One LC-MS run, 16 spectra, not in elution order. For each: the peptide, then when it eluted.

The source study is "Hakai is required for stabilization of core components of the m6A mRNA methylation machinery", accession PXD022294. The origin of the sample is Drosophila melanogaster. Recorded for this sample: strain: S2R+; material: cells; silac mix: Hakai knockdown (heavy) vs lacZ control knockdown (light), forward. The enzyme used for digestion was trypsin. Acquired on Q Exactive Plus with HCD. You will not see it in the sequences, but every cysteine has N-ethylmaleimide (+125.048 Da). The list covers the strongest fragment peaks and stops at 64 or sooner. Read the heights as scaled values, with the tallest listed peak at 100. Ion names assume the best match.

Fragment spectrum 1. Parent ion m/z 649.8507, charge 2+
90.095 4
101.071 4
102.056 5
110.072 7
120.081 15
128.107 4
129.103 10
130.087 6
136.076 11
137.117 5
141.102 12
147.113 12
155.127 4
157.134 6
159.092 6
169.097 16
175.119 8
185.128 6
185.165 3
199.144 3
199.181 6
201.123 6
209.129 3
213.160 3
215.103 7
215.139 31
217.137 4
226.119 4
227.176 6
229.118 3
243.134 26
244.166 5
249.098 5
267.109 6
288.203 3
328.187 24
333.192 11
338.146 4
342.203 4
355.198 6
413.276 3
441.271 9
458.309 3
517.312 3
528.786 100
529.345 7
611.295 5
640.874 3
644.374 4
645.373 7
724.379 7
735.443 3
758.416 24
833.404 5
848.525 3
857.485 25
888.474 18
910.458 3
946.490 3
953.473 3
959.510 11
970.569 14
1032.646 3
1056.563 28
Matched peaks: {"147.11": "y1", "333.19": "y2", "517.31": "y4", "645.37": "y5", "888.47": "y7", "959.51": "y8", "1056.56": "y9", "528.79": "y9^2", "243.13": "b2", "129.10": "y1-H2O", "130.09": "y1-NH3", "215.14": "a2", "141.10": "PA-CO internal", "157.13": "AI-CO internal", "169.10": "PA internal", "185.13": "AI internal", "226.12": "PAG internal", "611.30": "PAGWQA internal", "101.07": "imm(Q)", "102.06": "imm(E)", "159.09": "imm(W)"}
Suggested sequence: IEPAGWQAIWK
Confidence: firm, 99%
Recorded at 114.0 min

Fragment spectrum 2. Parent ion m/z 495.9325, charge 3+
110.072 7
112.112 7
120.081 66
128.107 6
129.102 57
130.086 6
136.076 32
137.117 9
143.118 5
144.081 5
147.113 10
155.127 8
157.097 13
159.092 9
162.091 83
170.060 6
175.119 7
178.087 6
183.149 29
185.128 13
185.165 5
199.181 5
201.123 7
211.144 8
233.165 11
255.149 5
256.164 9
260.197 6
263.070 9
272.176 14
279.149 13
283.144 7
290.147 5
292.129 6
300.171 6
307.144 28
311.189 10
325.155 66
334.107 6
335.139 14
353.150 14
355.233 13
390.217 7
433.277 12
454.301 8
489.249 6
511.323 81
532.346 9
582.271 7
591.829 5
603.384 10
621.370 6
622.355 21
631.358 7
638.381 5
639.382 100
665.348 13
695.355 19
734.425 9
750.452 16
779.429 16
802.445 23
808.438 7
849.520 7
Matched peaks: {"147.11": "y1", "433.28": "y4", "532.35": "y5", "603.38": "y6", "750.45": "y7", "849.52": "y8", "591.83": "y11^2", "665.35": "y12^2", "157.10": "b2", "130.09": "y1-NH3", "129.10": "a2", "334.11": "M[Oxidation]DA internal", "120.08": "imm(F)"}
Suggested sequence: GVM[Oxidation]DAFVFAVGTKK
Confidence: firm, 99%
Recorded at 91.9 min

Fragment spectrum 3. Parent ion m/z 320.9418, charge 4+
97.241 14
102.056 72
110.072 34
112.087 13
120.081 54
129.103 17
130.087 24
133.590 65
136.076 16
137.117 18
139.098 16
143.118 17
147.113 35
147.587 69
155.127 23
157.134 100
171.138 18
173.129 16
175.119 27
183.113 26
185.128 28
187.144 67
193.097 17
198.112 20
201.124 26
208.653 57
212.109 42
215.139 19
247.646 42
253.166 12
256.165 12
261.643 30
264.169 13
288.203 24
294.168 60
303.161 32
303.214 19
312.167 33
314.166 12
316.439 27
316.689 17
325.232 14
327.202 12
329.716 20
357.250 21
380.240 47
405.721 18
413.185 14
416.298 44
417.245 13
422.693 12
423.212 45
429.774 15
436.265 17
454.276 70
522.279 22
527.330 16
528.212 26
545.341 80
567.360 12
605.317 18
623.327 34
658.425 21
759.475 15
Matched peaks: {"147.11": "y1", "303.21": "y2", "416.30": "y3", "208.65": "y3^2", "545.34": "y4", "658.43": "y5", "329.72": "y5^2", "759.48": "y6", "380.24": "y6^2", "429.77": "y7^2", "294.17": "b2", "147.59": "b2^2", "423.21": "b3", "212.11": "b3^2", "522.28": "b4", "261.64": "b4^2", "623.33": "b5", "312.17": "b5^2", "129.10": "y1-H2O", "130.09": "y1-NH3", "527.33": "y4-H2O", "264.17": "y4-H2O^2", "605.32": "b5-H2O", "303.16": "b5-H2O^2", "316.44": "p-H2O^4", "173.13": "VT-CO internal", "183.11": "VT-H2O internal", "187.14": "TI-CO internal", "201.12": "VT internal", "215.14": "TI internal", "102.06": "imm(E)", "110.07": "imm(H)", "112.09": "imm(R-NH3)", "316.69": "p-H2O^4 iso1"}
Suggested sequence: RHEVTIELRK
Confidence: firm, 99%
Recorded at 24.1 min

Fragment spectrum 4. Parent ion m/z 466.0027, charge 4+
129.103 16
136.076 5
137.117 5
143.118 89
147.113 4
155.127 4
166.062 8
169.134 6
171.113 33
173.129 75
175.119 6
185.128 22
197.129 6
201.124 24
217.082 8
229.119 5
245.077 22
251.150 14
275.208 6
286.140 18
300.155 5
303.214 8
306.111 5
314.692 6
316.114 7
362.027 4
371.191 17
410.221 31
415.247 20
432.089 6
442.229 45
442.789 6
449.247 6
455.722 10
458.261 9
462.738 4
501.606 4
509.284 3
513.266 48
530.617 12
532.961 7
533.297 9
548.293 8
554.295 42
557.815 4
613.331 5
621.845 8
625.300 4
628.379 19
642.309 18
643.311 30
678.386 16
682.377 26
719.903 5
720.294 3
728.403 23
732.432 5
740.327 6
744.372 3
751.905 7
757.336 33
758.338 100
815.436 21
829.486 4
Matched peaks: {"175.12": "y1", "303.21": "y2", "628.38": "y5", "314.69": "y5^2", "442.79": "y7^2", "557.82": "y9^2", "621.85": "y10^2", "678.39": "y11^2", "751.91": "y12^2", "501.61": "y12^3", "530.62": "y13^3", "554.30": "y14^3", "201.12": "b2", "613.33": "y10-NH3^2", "719.90": "y12-CH4SO^2", "442.23": "b5-CH4SO", "173.13": "a2", "306.11": "ASM[Oxidation] internal"}
Suggested sequence: TVASM[Oxidation]IQDDKKPVEKR
Confidence: firm, 99%
Recorded at 24.4 min

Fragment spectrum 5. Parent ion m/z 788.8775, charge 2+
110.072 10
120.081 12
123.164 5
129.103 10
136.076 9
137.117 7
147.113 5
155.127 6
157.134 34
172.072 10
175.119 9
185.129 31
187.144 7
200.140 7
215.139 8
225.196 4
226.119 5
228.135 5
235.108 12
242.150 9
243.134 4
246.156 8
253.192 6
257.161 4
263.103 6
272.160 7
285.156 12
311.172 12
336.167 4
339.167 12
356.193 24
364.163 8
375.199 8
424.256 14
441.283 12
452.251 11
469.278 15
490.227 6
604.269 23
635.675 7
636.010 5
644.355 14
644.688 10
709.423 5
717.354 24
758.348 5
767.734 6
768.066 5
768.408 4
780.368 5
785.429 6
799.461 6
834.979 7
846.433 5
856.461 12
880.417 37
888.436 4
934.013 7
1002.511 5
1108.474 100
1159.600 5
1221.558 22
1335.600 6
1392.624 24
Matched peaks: {"175.12": "y1", "246.16": "y2", "375.20": "y3", "490.23": "y4", "604.27": "y5", "717.35": "y6", "880.42": "y7", "1108.47": "y8", "1221.56": "y9", "1335.60": "y10", "1392.62": "y11", "185.13": "b2", "242.15": "b3", "356.19": "b4", "469.28": "b5", "339.17": "b4-NH3", "452.25": "b5-NH3", "157.13": "a2", "441.28": "a5", "780.37": "p-NH3^2", "172.07": "GN internal", "200.14": "NI-CO internal", "228.14": "NI internal", "285.16": "LGN internal", "136.08": "imm(Y)"}
Suggested sequence: ALGNICYLNDEAR
Confidence: firm, 99%
Recorded at 102.5 min

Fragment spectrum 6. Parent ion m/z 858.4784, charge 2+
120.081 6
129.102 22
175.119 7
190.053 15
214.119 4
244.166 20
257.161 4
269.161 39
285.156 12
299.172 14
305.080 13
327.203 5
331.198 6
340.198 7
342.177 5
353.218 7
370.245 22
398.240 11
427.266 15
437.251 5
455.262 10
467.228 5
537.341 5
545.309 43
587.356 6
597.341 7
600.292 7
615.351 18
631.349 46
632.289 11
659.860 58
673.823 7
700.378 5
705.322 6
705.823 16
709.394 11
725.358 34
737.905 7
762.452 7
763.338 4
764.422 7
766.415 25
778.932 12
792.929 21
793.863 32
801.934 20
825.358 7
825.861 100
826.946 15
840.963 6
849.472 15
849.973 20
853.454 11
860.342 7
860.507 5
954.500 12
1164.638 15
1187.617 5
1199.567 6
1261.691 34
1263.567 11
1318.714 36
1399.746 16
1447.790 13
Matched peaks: {"269.16": "y2", "340.20": "y3", "725.36": "y7", "853.45": "y8", "954.50": "y9", "1164.64": "y11", "1261.69": "y12", "631.35": "y12^2", "1318.71": "y13", "659.86": "y13^2", "709.39": "y14^2", "737.91": "y15^2", "766.42": "y16^2", "801.93": "y17^2", "299.17": "b4", "398.24": "b5", "455.26": "b6", "762.45": "b9", "1447.79": "b16", "792.93": "b17^2", "437.25": "b6-H2O", "370.25": "a5", "427.27": "a6", "849.47": "p-H2O^2", "214.12": "GGV internal", "285.16": "AGGV internal", "327.20": "TKP internal", "537.34": "PPLTK internal", "849.97": "p-H2O^2 iso1"}
Suggested sequence: LAGGVGPPLTKPNSSAHL
Confidence: firm, 99%
Recorded at 70.3 min

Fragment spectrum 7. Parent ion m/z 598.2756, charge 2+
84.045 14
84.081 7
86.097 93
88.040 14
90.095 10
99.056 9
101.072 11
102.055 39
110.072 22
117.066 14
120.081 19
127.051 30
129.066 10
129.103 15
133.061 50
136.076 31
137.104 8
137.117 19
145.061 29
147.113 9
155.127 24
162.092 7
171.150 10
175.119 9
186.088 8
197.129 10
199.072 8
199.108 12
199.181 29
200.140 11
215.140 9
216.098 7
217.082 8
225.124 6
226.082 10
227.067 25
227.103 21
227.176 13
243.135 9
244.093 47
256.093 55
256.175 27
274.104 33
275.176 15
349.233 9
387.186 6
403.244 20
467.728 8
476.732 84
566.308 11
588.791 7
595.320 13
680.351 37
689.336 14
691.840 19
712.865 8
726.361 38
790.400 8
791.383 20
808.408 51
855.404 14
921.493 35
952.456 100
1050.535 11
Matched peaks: {"175.12": "y1", "595.32": "y5", "726.36": "y6", "855.40": "y7", "952.46": "y8", "476.73": "y8^2", "244.09": "b2", "256.18": "y2-H2O", "467.73": "y8-H2O^2", "226.08": "b2-H2O", "227.07": "b2-NH3", "88.04": "a1", "216.10": "a2", "84.05": "imm(E-H2O)", "101.07": "imm(Q)", "102.06": "imm(E)", "120.08": "imm(F)"}
Suggested sequence: DQPEMSFSVR
Confidence: firm, 99%
Recorded at 75.5 min

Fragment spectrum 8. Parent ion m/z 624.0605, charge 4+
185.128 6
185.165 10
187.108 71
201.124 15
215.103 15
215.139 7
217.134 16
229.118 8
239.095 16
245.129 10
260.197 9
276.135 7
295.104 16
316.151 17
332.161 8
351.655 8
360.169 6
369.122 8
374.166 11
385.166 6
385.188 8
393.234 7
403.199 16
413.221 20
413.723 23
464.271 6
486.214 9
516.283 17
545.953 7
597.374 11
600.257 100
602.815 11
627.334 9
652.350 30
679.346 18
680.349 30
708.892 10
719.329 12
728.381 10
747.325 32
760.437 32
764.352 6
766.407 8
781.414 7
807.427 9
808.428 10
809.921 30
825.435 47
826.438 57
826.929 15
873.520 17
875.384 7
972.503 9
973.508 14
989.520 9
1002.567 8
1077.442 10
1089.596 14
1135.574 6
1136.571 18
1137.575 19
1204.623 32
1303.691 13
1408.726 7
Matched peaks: {"260.20": "y2", "597.37": "y5", "760.44": "y6", "873.52": "y7", "1002.57": "y8", "1089.60": "y9", "1204.62": "y10", "602.82": "y10^2", "1303.69": "y11", "652.35": "y11^2", "708.89": "y12^2", "766.41": "y13^2", "809.92": "y14^2", "385.17": "b2", "486.21": "b3", "600.26": "b4", "747.33": "b5", "374.17": "b5^2", "875.38": "b6", "1077.44": "b8", "719.33": "a5", "316.15": "SDI internal"}
Suggested sequence: RCTNFQSDIVDSEIYSHLLK
Confidence: firm, 99%
Recorded at 126.4 min

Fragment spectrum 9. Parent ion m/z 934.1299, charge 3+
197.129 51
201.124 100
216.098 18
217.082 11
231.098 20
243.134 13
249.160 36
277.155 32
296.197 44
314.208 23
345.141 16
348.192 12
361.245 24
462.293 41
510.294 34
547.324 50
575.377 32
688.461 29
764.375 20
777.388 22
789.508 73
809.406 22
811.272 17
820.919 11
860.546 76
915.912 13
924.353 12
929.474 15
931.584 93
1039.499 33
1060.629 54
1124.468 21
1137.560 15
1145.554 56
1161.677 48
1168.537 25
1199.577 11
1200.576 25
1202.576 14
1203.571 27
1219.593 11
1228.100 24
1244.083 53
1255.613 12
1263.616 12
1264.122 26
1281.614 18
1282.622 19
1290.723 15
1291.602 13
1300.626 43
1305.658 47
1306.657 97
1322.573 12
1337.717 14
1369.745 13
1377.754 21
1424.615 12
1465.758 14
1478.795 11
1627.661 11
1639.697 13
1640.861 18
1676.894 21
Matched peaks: {"361.25": "y3", "462.29": "y4", "575.38": "y5", "688.46": "y6", "789.51": "y7", "860.55": "y8", "931.58": "y9", "1060.63": "y10", "1161.68": "y11", "1290.72": "y12", "1377.75": "y13", "1478.80": "y14", "1676.89": "y16", "1200.58": "y21^2", "1244.08": "y22^2", "1300.63": "y23^2", "201.12": "b2", "314.21": "b3", "1124.47": "b9", "1322.57": "b11", "1639.70": "b14", "296.20": "b3-H2O", "217.08": "SE internal", "231.10": "ET internal"}
Suggested sequence: SILSDDCHQPTTSETEAATILTTIK
Confidence: firm, 99%
Likely co-fragmented peptide: YIAPSGNYKVDDVVLETEFDGEITK, 3+, precursor 934.80. Ions: b2 277.16, b3 348.19, y7 809.41, y9 1039.50, y10 1168.54
Recorded at 133.0 min

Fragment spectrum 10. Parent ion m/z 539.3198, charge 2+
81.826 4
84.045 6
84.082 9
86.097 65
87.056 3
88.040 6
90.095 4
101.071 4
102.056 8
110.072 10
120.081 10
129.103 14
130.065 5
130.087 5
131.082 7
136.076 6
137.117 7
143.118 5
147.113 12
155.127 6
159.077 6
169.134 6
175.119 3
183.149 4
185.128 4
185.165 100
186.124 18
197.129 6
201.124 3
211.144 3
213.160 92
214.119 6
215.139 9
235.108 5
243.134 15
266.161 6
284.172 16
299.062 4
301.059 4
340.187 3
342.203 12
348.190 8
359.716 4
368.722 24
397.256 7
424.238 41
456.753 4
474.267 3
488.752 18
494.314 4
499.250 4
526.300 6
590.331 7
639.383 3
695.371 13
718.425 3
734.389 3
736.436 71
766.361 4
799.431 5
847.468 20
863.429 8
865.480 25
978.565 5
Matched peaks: {"147.11": "y1", "284.17": "y2", "397.26": "y3", "526.30": "y4", "639.38": "y5", "736.44": "y6", "368.72": "y6^2", "865.48": "y7", "978.57": "y8", "213.16": "b2", "342.20": "b3", "129.10": "y1-H2O", "130.09": "y1-NH3", "266.16": "y2-H2O", "718.43": "y6-H2O", "359.72": "y6-H2O^2", "847.47": "y7-H2O", "424.24": "y7-H2O^2", "185.17": "a2", "183.15": "PI-CO internal", "211.14": "PI internal", "215.14": "LE-CO internal", "243.13": "LE internal", "340.19": "LEP internal", "590.33": "PIEIH internal", "84.05": "imm(E-H2O)", "84.08": "imm(K-NH3)", "86.10": "imm(L/I)", "102.06": "imm(E)", "110.07": "imm(H)"}
Suggested sequence: VLEPIEIHK
Confidence: firm, 99%
Recorded at 57.6 min

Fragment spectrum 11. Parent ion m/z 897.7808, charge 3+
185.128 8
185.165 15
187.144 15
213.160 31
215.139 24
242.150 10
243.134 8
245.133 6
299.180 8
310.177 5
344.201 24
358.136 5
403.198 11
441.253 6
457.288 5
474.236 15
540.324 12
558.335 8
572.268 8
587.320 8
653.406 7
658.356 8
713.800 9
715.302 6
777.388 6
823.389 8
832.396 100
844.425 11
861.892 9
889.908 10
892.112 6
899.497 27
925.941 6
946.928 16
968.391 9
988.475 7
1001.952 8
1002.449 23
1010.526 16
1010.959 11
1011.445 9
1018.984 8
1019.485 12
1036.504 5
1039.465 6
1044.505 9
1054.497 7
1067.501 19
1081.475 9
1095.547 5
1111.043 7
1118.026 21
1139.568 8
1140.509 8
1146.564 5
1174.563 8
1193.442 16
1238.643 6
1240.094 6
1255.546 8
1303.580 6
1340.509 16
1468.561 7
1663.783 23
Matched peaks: {"310.18": "y2", "1039.47": "y9", "1140.51": "y10", "1255.55": "y11", "1663.78": "y15", "832.40": "y15^2", "889.91": "y16^2", "946.93": "y17^2", "1010.96": "y18^2", "1067.50": "y19^2", "1118.03": "y20^2", "1174.56": "y21^2", "1240.09": "y22^2", "213.16": "b2", "344.20": "b3", "457.29": "b4", "558.34": "b5", "823.39": "y15-H2O^2", "1001.95": "y18-H2O^2", "1002.45": "y18-NH3^2", "540.32": "b5-H2O", "653.41": "b6-H2O", "185.17": "a2", "187.14": "LT-CO internal", "215.14": "LT internal", "242.15": "LQ internal", "245.13": "LM internal", "358.14": "QND internal"}
Suggested sequence: VLMLTLQNDPPTLDTGADDKDQYK
Confidence: firm, 99%
Recorded at 112.3 min

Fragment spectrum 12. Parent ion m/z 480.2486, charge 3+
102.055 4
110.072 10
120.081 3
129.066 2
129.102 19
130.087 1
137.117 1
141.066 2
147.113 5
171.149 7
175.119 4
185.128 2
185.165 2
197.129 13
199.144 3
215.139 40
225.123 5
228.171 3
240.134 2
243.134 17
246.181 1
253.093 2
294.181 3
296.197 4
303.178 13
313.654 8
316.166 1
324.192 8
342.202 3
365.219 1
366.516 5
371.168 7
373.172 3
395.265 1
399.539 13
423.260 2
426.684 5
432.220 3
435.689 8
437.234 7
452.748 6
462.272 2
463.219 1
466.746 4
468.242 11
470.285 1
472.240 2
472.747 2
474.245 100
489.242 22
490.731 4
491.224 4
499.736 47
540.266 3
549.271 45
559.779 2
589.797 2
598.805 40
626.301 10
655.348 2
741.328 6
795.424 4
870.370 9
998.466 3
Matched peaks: {"175.12": "y1", "303.18": "y2", "432.22": "y3", "489.24": "y4", "626.30": "y5", "313.65": "y5^2", "741.33": "y6", "371.17": "y6^2", "870.37": "y7", "435.69": "y7^2", "998.47": "y8", "499.74": "y8^2", "549.27": "y9^2", "366.52": "y9^3", "598.81": "y10^2", "399.54": "y10^3", "655.35": "y11^2", "437.23": "y11^3", "243.13": "b2", "342.20": "b3", "426.68": "y7-H2O^2", "490.73": "y8-H2O^2", "491.22": "y8-NH3^2", "540.27": "y9-H2O^2", "589.80": "y10-H2O^2", "225.12": "b2-H2O", "324.19": "b3-H2O", "423.26": "b4-H2O", "795.42": "b7-H2O", "466.75": "b8-H2O^2", "559.78": "b10-H2O^2", "102.06": "a1", "215.14": "a2", "474.25": "p-H2O^3", "171.15": "VV-CO internal", "199.14": "VV internal", "228.17": "VK internal", "253.09": "DH internal", "373.17": "KED internal", "472.24": "VKED internal", "110.07": "imm(H)"}
Suggested sequence: ELVVKEDHGEQR
Confidence: firm, 99%
Recorded at 18.9 min

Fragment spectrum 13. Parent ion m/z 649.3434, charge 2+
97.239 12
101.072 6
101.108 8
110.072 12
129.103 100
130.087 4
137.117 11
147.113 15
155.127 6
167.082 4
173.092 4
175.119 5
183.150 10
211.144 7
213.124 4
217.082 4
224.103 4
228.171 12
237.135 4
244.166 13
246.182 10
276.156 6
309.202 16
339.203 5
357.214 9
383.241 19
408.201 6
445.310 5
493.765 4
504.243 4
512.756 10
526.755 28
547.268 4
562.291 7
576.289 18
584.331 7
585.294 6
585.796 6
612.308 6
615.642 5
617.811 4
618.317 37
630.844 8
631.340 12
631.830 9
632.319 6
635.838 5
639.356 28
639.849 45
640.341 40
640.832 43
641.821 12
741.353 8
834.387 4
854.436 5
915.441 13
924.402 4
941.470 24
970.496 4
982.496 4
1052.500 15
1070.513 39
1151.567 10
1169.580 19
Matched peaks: {"147.11": "y1", "246.18": "y2", "383.24": "y3", "612.31": "y5", "741.35": "y6", "854.44": "y7", "941.47": "y8", "1070.51": "y9", "1169.58": "y10", "585.29": "y10^2", "228.17": "b2", "357.21": "b3", "915.44": "b8", "1052.50": "b9", "526.76": "b9^2", "1151.57": "b10", "576.29": "b10^2", "129.10": "y1-H2O", "130.09": "y1-NH3", "211.14": "b2-NH3", "339.20": "b3-H2O", "101.11": "a1", "640.34": "p-H2O^2", "640.83": "p-NH3^2", "217.08": "ES internal", "237.14": "HV internal", "110.07": "imm(H)", "585.80": "y10^2 iso1"}
Suggested sequence: KVESLENDHVK
Confidence: firm, 99%
Recorded at 17.7 min

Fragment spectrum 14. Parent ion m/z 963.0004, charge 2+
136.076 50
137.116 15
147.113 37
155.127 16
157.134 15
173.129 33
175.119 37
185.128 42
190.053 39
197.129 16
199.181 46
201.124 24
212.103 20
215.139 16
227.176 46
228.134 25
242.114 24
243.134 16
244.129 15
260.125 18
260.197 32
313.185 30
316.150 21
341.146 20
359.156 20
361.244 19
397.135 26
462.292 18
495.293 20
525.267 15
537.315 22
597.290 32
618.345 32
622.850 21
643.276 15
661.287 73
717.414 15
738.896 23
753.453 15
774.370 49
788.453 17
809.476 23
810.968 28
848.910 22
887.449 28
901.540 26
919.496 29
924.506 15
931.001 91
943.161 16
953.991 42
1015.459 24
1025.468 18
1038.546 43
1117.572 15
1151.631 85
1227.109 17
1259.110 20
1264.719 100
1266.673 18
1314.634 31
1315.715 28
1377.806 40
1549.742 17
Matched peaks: {"147.11": "y1", "260.20": "y2", "361.24": "y3", "462.29": "y4", "809.48": "y7", "924.51": "y8", "1038.55": "y9", "1151.63": "y10", "1264.72": "y11", "1377.81": "y12", "753.45": "y13^2", "810.97": "y14^2", "190.05": "b1", "661.29": "b5", "774.37": "b6", "887.45": "b7", "597.29": "b5-CH4SO", "643.28": "b5-H2O", "931.00": "p-CH4SO^2", "953.99": "p-H2O^2", "359.16": "DDK internal"}
Suggested sequence: [Acetyl]-M[Oxidation]DDKIILNDFSLTTLK
Confidence: firm, 99%
Recorded at 146.0 min

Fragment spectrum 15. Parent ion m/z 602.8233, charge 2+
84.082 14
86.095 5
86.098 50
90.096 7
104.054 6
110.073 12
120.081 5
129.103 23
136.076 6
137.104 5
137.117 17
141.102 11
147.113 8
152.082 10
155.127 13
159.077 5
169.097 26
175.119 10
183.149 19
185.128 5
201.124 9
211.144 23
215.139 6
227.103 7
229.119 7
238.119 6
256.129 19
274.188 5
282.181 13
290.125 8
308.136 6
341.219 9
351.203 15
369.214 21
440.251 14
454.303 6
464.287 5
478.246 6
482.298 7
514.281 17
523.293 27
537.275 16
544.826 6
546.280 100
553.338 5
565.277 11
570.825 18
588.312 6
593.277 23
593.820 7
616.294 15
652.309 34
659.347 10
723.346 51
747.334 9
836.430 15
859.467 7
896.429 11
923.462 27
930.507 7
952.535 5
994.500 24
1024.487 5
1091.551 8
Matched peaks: {"175.12": "y1", "274.19": "y2", "478.25": "y4", "565.28": "y5", "652.31": "y6", "723.35": "y7", "836.43": "y8", "923.46": "y9", "994.50": "y10", "1091.55": "y11", "546.28": "y11^2", "211.14": "b2", "282.18": "b3", "369.21": "b4", "482.30": "b5", "553.34": "b6", "588.31": "y6-CH4SO", "659.35": "y7-CH4SO", "859.47": "y9-CH4SO", "930.51": "y10-CH4SO", "514.28": "y11-CH4SO^2", "537.28": "y11-H2O^2", "351.20": "b4-H2O", "464.29": "b5-H2O", "183.15": "a2", "341.22": "a4", "454.30": "a5", "570.83": "p-CH4SO^2", "593.82": "p-H2O^2", "141.10": "PA-CO internal", "159.08": "AS internal", "169.10": "PA internal", "185.13": "LA internal", "201.12": "SL internal", "238.12": "PAS-H2O internal", "256.13": "PAS internal", "440.25": "PASLA internal", "86.10": "imm(L/I)", "104.05": "imm(M)"}
Suggested sequence: IPASLASSGM[Oxidation]VR
Confidence: firm, 99%
Recorded at 50.4 min

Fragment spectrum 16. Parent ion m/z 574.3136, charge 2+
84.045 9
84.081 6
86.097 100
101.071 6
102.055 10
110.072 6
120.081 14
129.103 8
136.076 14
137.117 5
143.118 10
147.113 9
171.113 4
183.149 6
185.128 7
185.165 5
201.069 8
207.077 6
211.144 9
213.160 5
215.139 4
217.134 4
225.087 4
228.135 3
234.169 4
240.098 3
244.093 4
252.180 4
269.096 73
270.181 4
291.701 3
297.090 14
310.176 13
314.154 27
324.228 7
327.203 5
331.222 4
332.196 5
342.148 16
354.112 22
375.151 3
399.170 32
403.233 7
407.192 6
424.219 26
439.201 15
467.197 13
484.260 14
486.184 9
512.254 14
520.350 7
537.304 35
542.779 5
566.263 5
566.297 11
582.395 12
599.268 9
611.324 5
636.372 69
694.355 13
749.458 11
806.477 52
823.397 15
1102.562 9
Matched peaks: {"147.11": "y1", "310.18": "y2", "424.22": "y3", "537.30": "y4", "636.37": "y5", "749.46": "y6", "806.48": "y7", "342.15": "b2", "399.17": "b3", "512.25": "b4", "611.32": "b5", "129.10": "y1-H2O", "407.19": "y3-NH3", "201.07": "a1", "314.15": "a2", "484.26": "a4", "143.12": "LG-CO internal", "171.11": "LG internal", "185.17": "IV-CO internal", "213.16": "IV internal", "228.14": "IN internal", "270.18": "GIV internal", "327.20": "VIN internal", "84.08": "imm(K-NH3)", "86.10": "imm(L/I)", "136.08": "imm(Y)"}
Suggested sequence: CLGIVINYK
Confidence: firm, 99%
Recorded at 144.3 min